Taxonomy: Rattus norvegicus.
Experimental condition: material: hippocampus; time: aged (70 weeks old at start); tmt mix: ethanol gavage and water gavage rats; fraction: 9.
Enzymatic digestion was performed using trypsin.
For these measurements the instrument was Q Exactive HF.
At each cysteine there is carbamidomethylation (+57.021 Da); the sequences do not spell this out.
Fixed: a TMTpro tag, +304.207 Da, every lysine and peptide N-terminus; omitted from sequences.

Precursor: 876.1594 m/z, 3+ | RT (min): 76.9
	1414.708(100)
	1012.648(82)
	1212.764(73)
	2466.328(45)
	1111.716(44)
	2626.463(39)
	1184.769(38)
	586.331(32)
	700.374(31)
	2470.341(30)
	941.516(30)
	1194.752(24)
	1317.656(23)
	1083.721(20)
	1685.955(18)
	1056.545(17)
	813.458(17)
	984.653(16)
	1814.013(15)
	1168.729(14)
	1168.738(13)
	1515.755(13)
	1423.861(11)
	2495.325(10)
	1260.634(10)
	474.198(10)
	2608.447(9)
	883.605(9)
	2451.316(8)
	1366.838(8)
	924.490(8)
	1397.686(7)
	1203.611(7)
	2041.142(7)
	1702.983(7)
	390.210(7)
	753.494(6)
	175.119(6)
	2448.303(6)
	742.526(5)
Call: RPVILEVTPGGFDQINPVTNR (99%)
Elemental formula: C111[13C]7H193N31[15N]2O34 | Error: +0.0 ppm | Explained intensity: 83% | Bonds covered: 14 of 20 | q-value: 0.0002 | Species: Rattus norvegicus
What each peak is:
mz,ion
175.119,y1
390.210,y3
586.331,y5
700.374,y6
813.458,y7
941.516,y8
1056.545,y9
1203.611,y10
1260.634,y11
1317.656,y12
1414.708,y13
1515.755,y14
883.605,b5
1012.648,b6
1111.716,b7
1212.764,b8
1366.838,b10
1423.861,b11
1685.955,b13
1814.013,b14
2041.142,b16
924.490,y8-NH3
1397.686,y13-NH3
753.494,b4-NH3
1194.752,b8-H2O
984.653,a6
1083.721,a7
1184.769,a8
2626.463,precursor
474.198,int(PGGFD)